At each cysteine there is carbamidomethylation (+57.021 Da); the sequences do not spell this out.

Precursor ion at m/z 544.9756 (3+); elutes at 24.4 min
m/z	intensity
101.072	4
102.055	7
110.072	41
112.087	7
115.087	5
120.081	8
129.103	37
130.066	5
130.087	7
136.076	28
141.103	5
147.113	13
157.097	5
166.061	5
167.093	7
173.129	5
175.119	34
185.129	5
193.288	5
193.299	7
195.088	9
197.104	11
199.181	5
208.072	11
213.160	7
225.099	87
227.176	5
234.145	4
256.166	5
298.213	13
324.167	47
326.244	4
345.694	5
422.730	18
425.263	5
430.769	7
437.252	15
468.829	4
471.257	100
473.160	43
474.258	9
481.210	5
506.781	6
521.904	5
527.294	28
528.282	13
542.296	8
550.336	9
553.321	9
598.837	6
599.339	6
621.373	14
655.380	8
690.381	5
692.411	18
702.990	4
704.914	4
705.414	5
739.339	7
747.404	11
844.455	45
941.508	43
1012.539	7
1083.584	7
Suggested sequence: SHVLLAAPPGHQLHR (99%)
Mods: none
Theoretical neutral mass: 1631.9008 Da
Precursor mass error: +2.5 ppm
Source protein: Alpha-2-HS-glycoprotein (AHSG, P02765)
Location: 297-311
Protein's organism: Homo sapiens
Precursor neutral mass: 1631.905 Da
Annotation: {"101.072": "imm(Q)", "110.072": "imm(H)", "112.087": "imm(R-NH3)", "167.093": "int GH-CO", "175.119": "y1", "185.129": "int LA", "195.088": "int GH", "197.104": "a2", "199.181": "int LL-CO", "213.160": "int VL", "225.099": "b2", "227.176": "int LL", "256.166": "int LAA", "298.213": "int LLA", "324.167": "b3", "326.244": "int VLL", "345.694": "y5 2+", "422.730": "y7 2+", "425.263": "y3", "437.252": "b4", "471.257": "y8 2+", "506.781": "y9 2+", "542.296": "y10 2+", "550.336": "b5", "553.321": "y4", "598.837": "y11 2+", "599.339": "y11 2+ iso1", "621.373": "b6", "655.380": "y12 2+", "690.381": "y5", "692.411": "b7", "704.914": "y13 2+", "705.414": "y13 2+ iso1", "747.404": "y6", "844.455": "y7", "941.508": "y8", "1012.539": "y9", "1083.584": "y10"}

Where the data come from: Sample from Homo sapiens. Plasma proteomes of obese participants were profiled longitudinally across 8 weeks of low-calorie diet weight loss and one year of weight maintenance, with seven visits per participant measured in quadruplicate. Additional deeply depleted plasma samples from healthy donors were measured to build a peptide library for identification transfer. Experimental condition: material: blood plasma. Fragment ions were generated by HCD.